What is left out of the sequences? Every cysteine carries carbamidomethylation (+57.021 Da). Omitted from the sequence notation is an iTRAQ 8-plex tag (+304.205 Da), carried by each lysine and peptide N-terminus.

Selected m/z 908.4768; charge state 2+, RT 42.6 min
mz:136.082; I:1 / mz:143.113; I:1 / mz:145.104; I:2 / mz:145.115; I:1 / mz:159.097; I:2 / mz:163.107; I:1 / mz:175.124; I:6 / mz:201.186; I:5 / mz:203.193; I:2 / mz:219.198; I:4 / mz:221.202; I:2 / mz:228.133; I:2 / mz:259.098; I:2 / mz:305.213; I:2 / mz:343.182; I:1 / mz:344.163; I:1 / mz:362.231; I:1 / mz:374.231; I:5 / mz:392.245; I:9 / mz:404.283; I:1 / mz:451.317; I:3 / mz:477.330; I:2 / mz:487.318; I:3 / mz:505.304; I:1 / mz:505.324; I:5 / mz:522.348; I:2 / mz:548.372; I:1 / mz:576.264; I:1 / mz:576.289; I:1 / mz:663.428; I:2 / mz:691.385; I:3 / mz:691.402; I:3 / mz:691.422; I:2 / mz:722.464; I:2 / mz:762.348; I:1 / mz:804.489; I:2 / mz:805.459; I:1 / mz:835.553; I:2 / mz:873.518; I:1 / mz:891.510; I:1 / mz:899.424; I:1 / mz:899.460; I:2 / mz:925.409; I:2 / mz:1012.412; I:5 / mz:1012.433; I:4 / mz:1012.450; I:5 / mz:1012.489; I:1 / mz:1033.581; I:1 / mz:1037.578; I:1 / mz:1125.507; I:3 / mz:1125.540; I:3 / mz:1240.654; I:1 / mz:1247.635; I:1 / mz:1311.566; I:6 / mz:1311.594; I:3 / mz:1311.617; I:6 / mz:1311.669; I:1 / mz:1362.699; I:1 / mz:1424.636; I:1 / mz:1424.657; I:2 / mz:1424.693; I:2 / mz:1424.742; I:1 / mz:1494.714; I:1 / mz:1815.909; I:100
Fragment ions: 305.213 [whole tag], 344.163 [y3-NH3], 392.245 [b1], 477.330 [a2], 487.318 [b2-H2O], 505.324 [b2], 576.264 [y5], 691.402 [b3], 762.348 [y6], 804.489 [b4], 873.518 [b5-H2O], 891.510 [b5], 899.460 [parent-H2O^2], 925.409 [y7], 1012.450 [y8], 1125.540 [y9], 1240.654 [b7], 1311.617 [y10], 1424.693 [y11]
Sequence: SIWISYWSQADR
Reliability: secure, 99%
Competing matches: nothing close
Modified residues: only the fixed ones; Calculated monoisotopic mass: 1814.9258 Da; Precursor error: +7.3 ppm; Share of listed intensity explained: 21%; Bond coverage: 7 of 11; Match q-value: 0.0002; Organism: Arachis hypogaea; Measured neutral mass: 1814.939 Da; Residues whose order the peaks leave open: S8-R12
Another precursor seems to contribute: VLSSEVNDVDATQQVLSLAK, 3+, precursor 908.85. Ions: 451.317 [y1], 522.348 [y2], 691.422 [b4], 722.464 [y4], 835.553 [y5], 1033.581 [b7], 1362.699 [b10]

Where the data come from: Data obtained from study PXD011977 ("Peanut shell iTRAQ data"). The origin of the sample is Arachis hypogaea. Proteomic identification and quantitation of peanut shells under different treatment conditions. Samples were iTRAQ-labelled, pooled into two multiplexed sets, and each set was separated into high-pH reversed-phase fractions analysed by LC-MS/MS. Recorded for this sample: run type: fraction series; material: shell; extract: high-pH reversed-phase peptide fraction; itraq channels: mixed treatment conditions. Protease used: trypsin. Spectra from TripleTOF 5600.